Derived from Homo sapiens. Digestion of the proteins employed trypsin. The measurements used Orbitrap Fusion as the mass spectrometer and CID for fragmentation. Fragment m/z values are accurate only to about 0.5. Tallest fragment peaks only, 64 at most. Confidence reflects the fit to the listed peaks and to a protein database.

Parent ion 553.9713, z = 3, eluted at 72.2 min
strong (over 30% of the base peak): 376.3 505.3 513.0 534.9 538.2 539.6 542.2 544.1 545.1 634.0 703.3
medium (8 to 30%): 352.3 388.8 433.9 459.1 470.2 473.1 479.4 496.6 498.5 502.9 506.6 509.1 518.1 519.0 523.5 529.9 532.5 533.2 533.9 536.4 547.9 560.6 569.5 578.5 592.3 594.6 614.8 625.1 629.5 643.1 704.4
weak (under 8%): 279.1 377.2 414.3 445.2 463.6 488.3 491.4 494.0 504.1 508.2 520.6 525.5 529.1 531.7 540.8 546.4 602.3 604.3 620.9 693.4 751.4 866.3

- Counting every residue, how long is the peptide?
  10 residues in total.

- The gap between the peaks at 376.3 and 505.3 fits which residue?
  The gap is 129.0, which matches glutamate (E), residue mass 129.0.

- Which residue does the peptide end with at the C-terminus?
  Lysine, K.

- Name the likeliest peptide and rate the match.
  [TMT6plex]-VQFVYDSSEK[TMT6plex]
Conf.: near certain, 99%

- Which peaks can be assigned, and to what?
  y1 376.3 | y1 13C 377.2 | b5²⁺ 433.9 | y6²⁺ 479.4 | y2-NH3 488.3 | b6²⁺ 491.4 | y2 505.3 | y7²⁺ 529.1 | b7²⁺ 534.9 | b8-H2O²⁺ 569.5 | b8²⁺ 578.5 | y3 592.3 | y8²⁺ 602.3 | b3 604.3 | b9-H2O²⁺ 634.0 | b9²⁺ 643.1 | b4 703.3 | b4 13C 704.4 | b5 866.3

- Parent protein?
  Lysosome-associated membrane glycoprotein 5 (LAMP5, Q9UJQ1), residues 141 to 150.

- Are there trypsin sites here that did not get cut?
  Missed sites: 0.

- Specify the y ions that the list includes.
  y1, y2, y3, y6, y7 and y8.

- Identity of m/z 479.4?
  The ion y6²⁺ accounts for m/z 479.4: the last 6 residues (YDSSEK), charge 2+.